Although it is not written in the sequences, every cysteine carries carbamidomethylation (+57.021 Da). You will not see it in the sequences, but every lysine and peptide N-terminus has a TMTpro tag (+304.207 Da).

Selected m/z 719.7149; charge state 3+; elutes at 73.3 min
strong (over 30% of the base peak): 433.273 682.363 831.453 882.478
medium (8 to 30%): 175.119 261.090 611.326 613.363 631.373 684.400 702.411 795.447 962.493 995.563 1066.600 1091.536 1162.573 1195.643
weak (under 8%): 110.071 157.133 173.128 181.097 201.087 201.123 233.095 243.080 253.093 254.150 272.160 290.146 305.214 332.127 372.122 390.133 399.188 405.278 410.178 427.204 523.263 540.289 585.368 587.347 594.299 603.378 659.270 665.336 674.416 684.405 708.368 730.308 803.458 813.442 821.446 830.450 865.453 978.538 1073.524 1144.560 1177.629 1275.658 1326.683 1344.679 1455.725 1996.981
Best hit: QPTAEMEAISLAALHDR, 99%
PTMs: only the fixed ones | Elemental formula: C86[13C]7H154N24[15N]2O30S | Error: +0.4 ppm | Matched intensity: 97% | Bond coverage: 15 of 16 | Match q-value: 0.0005 | Organism: Rattus norvegicus | Neutral mass: 2156.123 Da | Order taken from the database: P2-T3
Fragment annotation: 110.07 immonium H | 173.13 internal-IS-CO | 175.12 y1 | 201.09 internal-AE | 201.12 internal-IS | 233.10 internal-EM-CO | 243.08 internal-EM-H2O | 253.09 internal-HD | 254.15 internal-AIS-H2O | 261.09 internal-EM | 272.16 internal-AIS | 290.15 y2 | 305.21 intact tag | 332.13 internal-AEM | 372.12 internal-EME-H2O | 390.13 internal-EME | 399.19 internal-PTAE | 405.28 a1 | 410.18 y3-NH3 | 427.20 y3 | 433.27 b1 | 523.26 y4-NH3 | 540.29 y4 | 594.30 y5-NH3 | 603.38 a3 | 611.33 y5 | 613.36 b3-H2O | 631.37 b3 | 659.27 internal-PTAEME | 665.34 y6-NH3 | 674.42 a4 | 682.36 y6 | 684.40 b4-H2O | 702.41 b4 | 795.45 y7 | 803.46 a5 | 813.44 b5-H2O | 831.45 b5 | 865.45 y8-NH3 | 882.48 y8 | 962.49 b6 | 978.54 y9-NH3 | 995.56 y9 | 1066.60 y10 | 1073.52 b7-H2O | 1091.54 b7 | 1144.56 b8-H2O | 1162.57 b8 | 1177.63 y11-H2O | 1195.64 y11 | 1275.66 b9 | 1326.68 y12 | 1344.68 b10-H2O | 1455.73 y13

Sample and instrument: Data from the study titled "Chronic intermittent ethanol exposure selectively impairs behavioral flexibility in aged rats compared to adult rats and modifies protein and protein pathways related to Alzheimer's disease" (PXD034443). Material from Rattus norvegicus was analysed. Sample conditions: material: hippocampus; time: aged (70 weeks old at start); tmt mix: ethanol gavage and water gavage rats; fraction: 19. enzyme=trypsin. Instrument for these spectra: Q Exactive HF.